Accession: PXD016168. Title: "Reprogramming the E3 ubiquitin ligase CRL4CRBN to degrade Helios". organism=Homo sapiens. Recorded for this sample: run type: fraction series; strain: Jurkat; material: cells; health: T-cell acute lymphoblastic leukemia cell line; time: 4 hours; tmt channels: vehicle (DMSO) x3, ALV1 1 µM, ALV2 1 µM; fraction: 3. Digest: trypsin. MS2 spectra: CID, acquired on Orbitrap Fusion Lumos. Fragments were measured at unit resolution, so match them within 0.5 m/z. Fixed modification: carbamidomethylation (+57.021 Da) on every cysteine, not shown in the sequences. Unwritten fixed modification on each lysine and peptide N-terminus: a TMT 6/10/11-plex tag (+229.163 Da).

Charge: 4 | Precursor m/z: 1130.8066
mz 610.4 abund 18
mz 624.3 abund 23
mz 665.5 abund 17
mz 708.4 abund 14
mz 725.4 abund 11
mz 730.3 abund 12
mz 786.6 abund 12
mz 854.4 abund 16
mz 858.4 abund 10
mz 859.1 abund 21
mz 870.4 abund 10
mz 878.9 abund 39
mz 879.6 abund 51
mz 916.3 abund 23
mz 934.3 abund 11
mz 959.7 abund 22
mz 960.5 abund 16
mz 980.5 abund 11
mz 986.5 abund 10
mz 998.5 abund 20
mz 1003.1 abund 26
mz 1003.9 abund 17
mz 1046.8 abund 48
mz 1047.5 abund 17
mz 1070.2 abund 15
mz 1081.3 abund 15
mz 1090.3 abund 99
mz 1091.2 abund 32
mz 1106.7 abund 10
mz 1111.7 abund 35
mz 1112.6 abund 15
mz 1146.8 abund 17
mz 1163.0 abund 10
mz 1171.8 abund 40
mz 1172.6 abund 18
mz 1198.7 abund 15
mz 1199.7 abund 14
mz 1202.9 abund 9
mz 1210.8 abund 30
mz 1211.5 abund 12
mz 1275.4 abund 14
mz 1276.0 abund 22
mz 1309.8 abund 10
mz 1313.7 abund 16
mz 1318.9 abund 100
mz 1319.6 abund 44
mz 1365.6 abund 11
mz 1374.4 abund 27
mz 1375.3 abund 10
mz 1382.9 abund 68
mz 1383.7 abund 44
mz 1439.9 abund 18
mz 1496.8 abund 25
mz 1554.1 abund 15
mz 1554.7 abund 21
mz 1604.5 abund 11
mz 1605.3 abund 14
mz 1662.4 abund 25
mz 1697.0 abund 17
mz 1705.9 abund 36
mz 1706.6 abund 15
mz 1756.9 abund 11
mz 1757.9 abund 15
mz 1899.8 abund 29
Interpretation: TPPVTEGSLSDTDNLQSEQLSSSSDGSLESYQNLNPHK (99%)
Mods: only the fixed ones; Formula: C184[13C]8H305N49[15N]2O74; Calculated mass: 4519.1880 Da; Intensity explained: 56%; Bond coverage: 20 of 37; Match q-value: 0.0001; Protein: Sentrin-specific protease 7 (SENP7, Q9BQF6); Position in protein: 182-219; Taxon: Homo sapiens
Peak assignments:
mz 610.4 abund 18 "y3"
mz 624.3 abund 23 "b4"
mz 665.5 abund 17 "y9²⁺"
mz 708.4 abund 14 "unknown"
mz 725.4 abund 11 "b5"
mz 730.3 abund 12 "unknown"
mz 786.6 abund 12 "y11²⁺"
mz 854.4 abund 16 "b6"
mz 858.4 abund 10 "y13²⁺"
mz 859.1 abund 21 "unknown"
mz 870.4 abund 10 "unknown"
mz 878.9 abund 39 "b15²⁺"
mz 879.6 abund 51 "y22³⁺"
mz 916.3 abund 23 "unknown"
mz 934.3 abund 11 "unknown"
mz 959.7 abund 22 "unknown"
mz 960.5 abund 16 "unknown"
mz 980.5 abund 11 "b8-H2O"
mz 986.5 abund 10 "unknown"
mz 998.5 abund 20 "b8"
mz 1003.1 abund 26 "y16²⁺"
mz 1003.9 abund 17 "unknown"
mz 1046.8 abund 48 "y17²⁺"
mz 1047.5 abund 17 "unknown"
mz 1070.2 abund 15 "y27³⁺"
mz 1081.3 abund 15 "unknown"
mz 1090.3 abund 99 "y18²⁺"
mz 1091.2 abund 32 "unknown"
mz 1106.7 abund 10 "unknown"
mz 1111.7 abund 35 "b9"
mz 1112.6 abund 15 "b9 13C"
mz 1146.8 abund 17 "y19²⁺"
mz 1163.0 abund 10 "unknown"
mz 1171.8 abund 40 "b20²⁺"
mz 1172.6 abund 18 "unknown"
mz 1198.7 abund 15 "b10"
mz 1199.7 abund 14 "b10 13C"
mz 1202.9 abund 9 "unknown"
mz 1210.8 abund 30 "y20²⁺"
mz 1211.5 abund 12 "unknown"
mz 1275.4 abund 14 "y21²⁺"
mz 1276.0 abund 22 "unknown"
mz 1309.8 abund 10 "y22-H2O²⁺"
mz 1313.7 abund 16 "b11"
mz 1318.9 abund 100 "y22²⁺"
mz 1319.6 abund 44 "unknown"
mz 1365.6 abund 11 "unknown"
mz 1374.4 abund 27 "unknown"
mz 1375.3 abund 10 "unknown"
mz 1382.9 abund 68 "y23²⁺"
mz 1383.7 abund 44 "unknown"
mz 1439.9 abund 18 "unknown"
mz 1496.8 abund 25 "unknown"
mz 1554.1 abund 15 "y26²⁺"
mz 1554.7 abund 21 "unknown"
mz 1604.5 abund 11 "y27²⁺"
mz 1605.3 abund 14 "unknown"
mz 1662.4 abund 25 "unknown"
mz 1697.0 abund 17 "unknown"
mz 1705.9 abund 36 "unknown"
mz 1706.6 abund 15 "unknown"
mz 1756.9 abund 11 "b15"
mz 1757.9 abund 15 "unknown"
mz 1899.8 abund 29 "unknown"